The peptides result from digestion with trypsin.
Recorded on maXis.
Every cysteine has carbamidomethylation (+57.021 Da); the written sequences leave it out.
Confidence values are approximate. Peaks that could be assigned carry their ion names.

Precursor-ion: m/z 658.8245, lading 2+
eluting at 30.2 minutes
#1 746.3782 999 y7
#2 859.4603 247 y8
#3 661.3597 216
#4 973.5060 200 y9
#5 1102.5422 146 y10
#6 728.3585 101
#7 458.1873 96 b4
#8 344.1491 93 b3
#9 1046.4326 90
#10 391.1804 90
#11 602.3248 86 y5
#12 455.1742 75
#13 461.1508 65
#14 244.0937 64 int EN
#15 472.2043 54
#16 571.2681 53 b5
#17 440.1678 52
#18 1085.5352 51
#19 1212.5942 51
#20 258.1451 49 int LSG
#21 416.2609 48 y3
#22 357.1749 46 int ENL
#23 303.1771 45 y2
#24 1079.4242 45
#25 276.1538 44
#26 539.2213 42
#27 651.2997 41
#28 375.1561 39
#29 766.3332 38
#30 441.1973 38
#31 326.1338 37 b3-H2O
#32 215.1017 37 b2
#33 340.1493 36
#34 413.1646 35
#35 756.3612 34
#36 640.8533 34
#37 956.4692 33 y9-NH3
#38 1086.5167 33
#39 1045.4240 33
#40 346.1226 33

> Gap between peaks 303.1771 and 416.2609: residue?
Here the gap is 113.0838, a match for leucine or isoleucine (L/I) with its residue mass of 113.0841.

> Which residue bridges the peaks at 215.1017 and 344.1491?
The spacing comes out at 129.0474. That corresponds to glutamate (E), residue mass 129.0426.

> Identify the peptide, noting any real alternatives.
DVENLSGGELQR
Probability correct: 0.99

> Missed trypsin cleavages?
None.

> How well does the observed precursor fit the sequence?
The deviation from the calculated m/z of 658.8257 is -1.8 ppm.

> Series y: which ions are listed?
y2, y3, y5, y7, y8, y9 and y10.